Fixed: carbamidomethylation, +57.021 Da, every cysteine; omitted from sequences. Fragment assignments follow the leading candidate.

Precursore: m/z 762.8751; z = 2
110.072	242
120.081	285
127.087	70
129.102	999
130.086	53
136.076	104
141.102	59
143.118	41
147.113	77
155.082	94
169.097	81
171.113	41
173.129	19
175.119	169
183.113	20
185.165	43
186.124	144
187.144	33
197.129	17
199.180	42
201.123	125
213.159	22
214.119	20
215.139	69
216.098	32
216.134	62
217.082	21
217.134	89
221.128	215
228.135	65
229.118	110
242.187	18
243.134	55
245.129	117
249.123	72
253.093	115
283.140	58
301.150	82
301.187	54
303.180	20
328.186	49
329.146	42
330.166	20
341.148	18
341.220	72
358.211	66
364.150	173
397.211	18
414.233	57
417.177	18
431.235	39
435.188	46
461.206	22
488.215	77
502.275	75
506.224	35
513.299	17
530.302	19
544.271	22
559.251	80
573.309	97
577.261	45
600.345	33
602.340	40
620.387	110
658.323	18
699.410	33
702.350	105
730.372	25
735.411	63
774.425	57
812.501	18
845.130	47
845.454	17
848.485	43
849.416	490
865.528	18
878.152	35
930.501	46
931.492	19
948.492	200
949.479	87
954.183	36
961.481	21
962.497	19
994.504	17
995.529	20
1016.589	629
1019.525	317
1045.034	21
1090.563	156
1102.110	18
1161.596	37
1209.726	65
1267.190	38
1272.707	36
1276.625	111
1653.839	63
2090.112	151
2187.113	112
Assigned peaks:
F immonium: 120.081
y1: 175.119
internal AAA: 214.119
a2: 221.128
b2: 249.123
y2: 303.180
internal DAAA: 329.146
b3: 364.150
b4-18: 417.177
y3: 431.235
b4: 435.188
b5-18: 488.215
y4: 502.275
b5: 506.224
b6-18: 559.251
y5: 573.309
b6: 577.261
b7-18: 658.323
y6: 702.350
y7: 849.416
y8: 948.492
y9: 1019.525
y10: 1090.563
y11: 1161.596
y12: 1276.625
Interpretation: TFDAAAVFEAAQQR
Est. probability: 99%
Not ruled out: n/a
PTMs: none | Formula: C67H101N19O22 | Calculated mass: 1523.7369 Da | Explained intensity: 34% | Bonds covered: 12 of 13 | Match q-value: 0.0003 | Source protein: Clu domain-containing protein (NEMVEDRAFT_v1g60050, A7RFD0) | Residues: 895-908

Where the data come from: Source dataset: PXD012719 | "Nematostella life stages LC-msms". Origin (species): Nematostella vectensis. The study compares proteomes, especially toxin abundances, across life stages of the sea anemone Nematostella vectensis. Unfertilized eggs (4 replicates) were re-run separately from other stages to avoid carry-over of abundant adult toxins, and one adult female sample was re-run for comparability with the earlier dataset. Proteins were proteolysed with trypsin. Note that the instrument was Q Exactive. Fragments with a clear isotope pattern were recalculated as singly charged ions.